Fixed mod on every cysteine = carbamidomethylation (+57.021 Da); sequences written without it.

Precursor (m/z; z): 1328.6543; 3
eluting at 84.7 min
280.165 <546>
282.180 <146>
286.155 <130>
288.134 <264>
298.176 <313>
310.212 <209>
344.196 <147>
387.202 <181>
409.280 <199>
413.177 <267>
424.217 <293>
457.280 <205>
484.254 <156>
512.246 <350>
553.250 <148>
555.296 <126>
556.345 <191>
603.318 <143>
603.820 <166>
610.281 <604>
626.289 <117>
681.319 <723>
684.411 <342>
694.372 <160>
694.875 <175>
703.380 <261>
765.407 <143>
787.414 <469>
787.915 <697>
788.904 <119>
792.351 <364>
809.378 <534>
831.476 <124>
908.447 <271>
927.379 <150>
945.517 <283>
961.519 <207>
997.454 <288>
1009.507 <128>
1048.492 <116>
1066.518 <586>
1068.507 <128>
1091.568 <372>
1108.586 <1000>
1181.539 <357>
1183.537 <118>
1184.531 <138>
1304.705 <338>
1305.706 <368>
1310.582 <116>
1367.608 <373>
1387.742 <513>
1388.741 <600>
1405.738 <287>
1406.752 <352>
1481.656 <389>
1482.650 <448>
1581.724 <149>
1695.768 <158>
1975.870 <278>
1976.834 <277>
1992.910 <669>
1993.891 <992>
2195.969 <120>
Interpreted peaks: 424.22 (y3); 610.28 (y5); 681.32 (y6); 809.38 (y7); 908.45 (y8); 1009.51 (y9); 1066.52 (y10); 1181.54 (y11); 1310.58 (y12); 1367.61 (y13); 1481.66 (y14); 1992.91 (y19); 344.20 (b3); 457.28 (b4); 556.35 (b5); 684.41 (b6); 831.48 (b7); 945.52 (b8); 1108.59 (b9); 1304.71 (b11); 1405.74 (b12); 792.35 (y7-NH3); 1048.49 (y10-H2O); 1975.87 (y19-NH3); 1091.57 (b9-NH3); 1387.74 (b12-H2O); 1388.74 (b12-NH3); 280.17 (int PVT-H2O); 286.16 (int WV); 288.13 (int TW); 298.18 (int PVT); 310.21 (int PVL); 387.20 (int VTW); 409.28 (int PVLV); 413.18 (int PSNN); 484.25 (int PVTW); 512.25 (int PSNNV); 626.29 (int PSNNVN); 1305.71 (b11 M+1); 1406.75 (b12 M+1); 1482.65 (y14 M+1)
Rank 1: FPVLVQFNYPVTWVVTTPSNNVNGEDGTVQAGEYNK
ID confidence: 99%
PTMs: none
Elemental formula: C181H267N45O57
Calculated monoisotopic mass: 3982.9377 Da
Precursor mass error: +0.8 ppm
Matched intensity: 72%
Backbone bonds with an ion: 21 of 35
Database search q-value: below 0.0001
Taxon: Phaeodactylum tricornutum
Neutral mass: 3982.941 Da

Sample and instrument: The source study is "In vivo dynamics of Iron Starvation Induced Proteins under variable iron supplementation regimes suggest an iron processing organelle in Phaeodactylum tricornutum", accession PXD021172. The sample was obtained from Phaeodactylum tricornutum. Conditions of this sample: material: cells. Proteins were cut into peptides with trypsin. Run on Q Exactive Plus.